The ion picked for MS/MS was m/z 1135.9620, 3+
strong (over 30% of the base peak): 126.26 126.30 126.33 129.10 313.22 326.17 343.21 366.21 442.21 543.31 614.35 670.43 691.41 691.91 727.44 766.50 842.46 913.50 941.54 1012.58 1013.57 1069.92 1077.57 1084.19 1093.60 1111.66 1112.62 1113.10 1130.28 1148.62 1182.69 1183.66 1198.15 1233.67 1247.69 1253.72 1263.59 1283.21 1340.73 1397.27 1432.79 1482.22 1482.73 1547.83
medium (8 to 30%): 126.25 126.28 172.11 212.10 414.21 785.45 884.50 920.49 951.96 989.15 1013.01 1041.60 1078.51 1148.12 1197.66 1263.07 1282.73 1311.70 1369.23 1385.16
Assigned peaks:
172.11	y3^2+
313.22	b3
343.21	y3
543.31	b5
614.35	b6
670.43	y6
691.41	y14^2+
691.91	y14^2+ 13C
727.44	b7
785.45	y7
842.46	b8
913.50	b9
941.54	y9
1012.58	y10
1041.60	b10
1111.66	y11
1130.28	p-NH3^3+
1148.12	b22^2+
1148.62	b22^2+ 13C
1182.69	y12
1197.66	b23^2+
1198.15	b23^2+ 13C
1253.72	y13
Top hit: KAITEALDAKLEEVQAQADKAAVAGVDLTLPAR (99%)
Calculated mass: 3404.8515 Da; Cleavages seen: 16 of 32; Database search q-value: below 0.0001; Protein match: Phenylalanine--tRNA ligase alpha subunit (pheS, B2UP39); Location: 66-98; Taxon: Akkermansia muciniphila; Neutral mass: 3404.864 Da; Order not fixed by the main ion series: K1-I3, T4-E5, L11-D19, G25-V26, L28-L30, P31-R33

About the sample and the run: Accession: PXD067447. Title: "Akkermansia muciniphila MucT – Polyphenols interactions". Sample from Akkermansia muciniphila ATCC BAA-835. Protein digestion was performed with trypsin. Data were collected with HCD fragmentation on Orbitrap Exploris 480.